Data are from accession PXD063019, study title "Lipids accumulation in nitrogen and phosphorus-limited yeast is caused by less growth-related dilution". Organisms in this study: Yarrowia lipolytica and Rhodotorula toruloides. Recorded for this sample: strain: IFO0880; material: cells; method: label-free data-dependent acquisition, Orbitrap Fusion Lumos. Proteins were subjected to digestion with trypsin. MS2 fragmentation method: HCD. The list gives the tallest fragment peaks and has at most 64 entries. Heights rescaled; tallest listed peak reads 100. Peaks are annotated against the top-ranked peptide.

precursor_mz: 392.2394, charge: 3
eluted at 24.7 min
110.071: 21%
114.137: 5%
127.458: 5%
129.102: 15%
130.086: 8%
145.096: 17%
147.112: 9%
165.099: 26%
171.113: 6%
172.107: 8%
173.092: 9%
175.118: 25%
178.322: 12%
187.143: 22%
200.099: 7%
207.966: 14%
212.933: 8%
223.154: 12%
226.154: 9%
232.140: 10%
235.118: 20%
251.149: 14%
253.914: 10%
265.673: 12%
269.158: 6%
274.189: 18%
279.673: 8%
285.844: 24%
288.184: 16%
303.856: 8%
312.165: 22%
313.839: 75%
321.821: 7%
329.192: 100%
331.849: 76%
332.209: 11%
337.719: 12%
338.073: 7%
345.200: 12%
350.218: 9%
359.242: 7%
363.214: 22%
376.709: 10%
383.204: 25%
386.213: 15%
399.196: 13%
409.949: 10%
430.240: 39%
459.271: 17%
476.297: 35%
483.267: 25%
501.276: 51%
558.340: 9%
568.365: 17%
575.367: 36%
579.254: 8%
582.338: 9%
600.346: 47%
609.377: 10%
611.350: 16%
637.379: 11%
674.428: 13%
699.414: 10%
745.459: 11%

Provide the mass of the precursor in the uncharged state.
From (m/z − 1.00728) × 3 we get 1173.696 Da.

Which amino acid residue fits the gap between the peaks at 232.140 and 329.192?
It works out to 97.052, which fits proline (P) (residue mass 97.053).

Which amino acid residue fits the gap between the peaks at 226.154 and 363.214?
Measured gap 137.060 versus residue mass 137.059: a match to histidine (H).

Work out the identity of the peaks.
{"y(1)": 175.118, "y(2)": 232.140, "y(3)": 329.192, "y(3)^2": 165.099, "y(4)": 430.240, "y(5)": 501.276, "y(6)": 600.346, "y(7)": 699.414, "b(2)": 226.154, "b(3)": 363.214, "b(4)": 476.297, "b(5)": 575.367, "b(5)^2": 288.184, "b(6)": 674.428, "b(6)^2": 337.719, "b(7)": 745.459, "y(3)-17": 312.165, "y(5)-18": 483.267, "y(6)-18": 582.338, "b(3)-18": 345.200, "b(4)-17": 459.271, "b(5)-17": 558.340, "b(5)-17^2": 279.673, "int AT-28": 145.096, "int VA": 171.113, "int AT": 173.092, "int HI-28": 223.154, "int PH": 235.118, "int HI": 251.149, "int HIV": 350.218, "imm H": 110.071}

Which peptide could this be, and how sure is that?
- KPHIVVATPGR 99%

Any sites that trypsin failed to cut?
The peptide contains none.